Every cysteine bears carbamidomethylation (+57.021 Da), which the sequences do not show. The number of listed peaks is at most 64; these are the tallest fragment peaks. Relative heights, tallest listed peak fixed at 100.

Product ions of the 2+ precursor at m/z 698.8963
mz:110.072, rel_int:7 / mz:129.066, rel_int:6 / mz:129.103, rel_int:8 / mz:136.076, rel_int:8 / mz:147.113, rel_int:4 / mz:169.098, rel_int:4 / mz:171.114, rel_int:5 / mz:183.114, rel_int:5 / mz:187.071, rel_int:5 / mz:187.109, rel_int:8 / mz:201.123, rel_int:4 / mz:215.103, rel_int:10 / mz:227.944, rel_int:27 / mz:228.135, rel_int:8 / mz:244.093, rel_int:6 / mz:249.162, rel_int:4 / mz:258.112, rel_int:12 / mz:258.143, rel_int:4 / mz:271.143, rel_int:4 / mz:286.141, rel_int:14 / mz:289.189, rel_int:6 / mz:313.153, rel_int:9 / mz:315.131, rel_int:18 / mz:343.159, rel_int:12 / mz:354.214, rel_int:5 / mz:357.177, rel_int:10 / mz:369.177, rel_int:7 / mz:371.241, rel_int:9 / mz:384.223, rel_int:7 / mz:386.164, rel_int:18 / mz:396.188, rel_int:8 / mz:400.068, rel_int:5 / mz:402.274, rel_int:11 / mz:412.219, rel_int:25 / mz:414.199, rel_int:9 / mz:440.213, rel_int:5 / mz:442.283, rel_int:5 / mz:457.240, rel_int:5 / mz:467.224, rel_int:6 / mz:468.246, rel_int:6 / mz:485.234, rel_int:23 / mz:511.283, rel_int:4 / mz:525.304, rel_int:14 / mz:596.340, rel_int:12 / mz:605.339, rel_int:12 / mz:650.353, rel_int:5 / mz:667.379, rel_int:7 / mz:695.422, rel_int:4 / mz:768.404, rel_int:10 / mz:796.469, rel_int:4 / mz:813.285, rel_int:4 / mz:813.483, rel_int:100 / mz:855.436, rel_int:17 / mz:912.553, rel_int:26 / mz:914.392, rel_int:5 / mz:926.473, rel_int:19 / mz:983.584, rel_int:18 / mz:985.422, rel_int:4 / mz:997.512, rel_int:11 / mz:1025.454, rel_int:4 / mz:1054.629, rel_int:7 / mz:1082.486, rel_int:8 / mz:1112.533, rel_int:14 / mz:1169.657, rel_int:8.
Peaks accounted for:
- 813.483: y8+
- 912.553: y9+
- 412.219: internal-VPTN
- 485.234: b6+
- 983.584: y10+
- 525.304: internal-PTNVI
- 286.141: internal-AVD
- 343.159: b4+
- 596.340: internal-PTNVIA
- 402.274: y4+
- 357.177: internal-AVDA
- 313.153: internal-PTN
- 414.199: b5+
- 1169.657: y12+
- 129.103: y1-H2O+
- 396.188: b5-H2O+
- 228.135: b3+
- 1054.629: y11+
- 467.224: b6-H2O+
- 289.189: y3+
- 129.066: b2+
- 457.240: a6+
- 147.113: y1+
- 201.123: y2-NH3+
Suggested sequence: GAVDAAVPTNVIAAK
Confidence: 0.99
Chemical formula: C61H105N17O20
Error: +4.2 ppm
Intensity explained: 52%
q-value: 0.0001
Protein: V-type proton ATPase subunit H (Atp6v1h, G5B615)
Organism: Heterocephalus glaber
Residues the ladder does not order: G1-A2, P8-V11

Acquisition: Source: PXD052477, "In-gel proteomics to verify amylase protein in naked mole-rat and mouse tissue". The study covers Mus musculus and Heterocephalus glaber. Sample conditions: extract: in-gel tryptic digest. The digesting enzyme was trypsin. MS instrument: Orbitrap Exploris 480 | fragmentation: HCD.